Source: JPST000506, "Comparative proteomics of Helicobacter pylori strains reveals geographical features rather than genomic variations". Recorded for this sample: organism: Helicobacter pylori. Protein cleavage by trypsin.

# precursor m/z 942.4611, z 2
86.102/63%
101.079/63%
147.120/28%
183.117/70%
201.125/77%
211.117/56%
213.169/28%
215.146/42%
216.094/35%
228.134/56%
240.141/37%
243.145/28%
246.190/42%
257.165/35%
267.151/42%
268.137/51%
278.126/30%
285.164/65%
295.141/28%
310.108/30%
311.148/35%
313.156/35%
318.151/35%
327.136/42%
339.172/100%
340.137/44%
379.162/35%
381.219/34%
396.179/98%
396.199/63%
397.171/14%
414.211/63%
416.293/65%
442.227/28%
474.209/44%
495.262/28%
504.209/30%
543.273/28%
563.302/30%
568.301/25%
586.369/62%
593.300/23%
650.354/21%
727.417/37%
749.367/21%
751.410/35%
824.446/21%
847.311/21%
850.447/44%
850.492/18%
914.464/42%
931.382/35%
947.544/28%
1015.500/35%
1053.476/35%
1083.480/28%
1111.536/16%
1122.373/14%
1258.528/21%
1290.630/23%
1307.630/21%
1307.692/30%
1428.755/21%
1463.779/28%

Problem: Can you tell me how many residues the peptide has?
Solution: 17 residues in total.

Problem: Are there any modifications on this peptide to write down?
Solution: Yes. Mods: oxidation on M13.

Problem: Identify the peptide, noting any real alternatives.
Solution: EVQGVLENTYTSM[Oxidation]GIVK
Probability correct: 0.99

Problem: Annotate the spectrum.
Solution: 201.125 a2; 246.190 y2; 318.151 internal M[Oxidation]GI; 339.172 b3-H2O; 340.137 b3-NH3; 379.162 internal NTY; 396.179 b4-H2O; 397.171 b4-NH3; 414.211 b4; 416.293 y4; 495.262 b5-H2O; 563.302 y5; 650.354 y6; 751.410 y7; 914.464 y8; 1015.500 y9; 1111.536 y10-H2O; 1307.692 y12-CH4SO; 1463.779 y14-CH4SO

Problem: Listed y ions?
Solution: y2, y4, y5, y6, y7, y8 and y9.

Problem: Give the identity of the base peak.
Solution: The m/z 339.172 peak is b3-H2O, meaning the first 3 residues (EVQ), charge 1+ after loss of water.

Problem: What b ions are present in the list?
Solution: b4.

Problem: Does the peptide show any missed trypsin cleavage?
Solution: None were missed.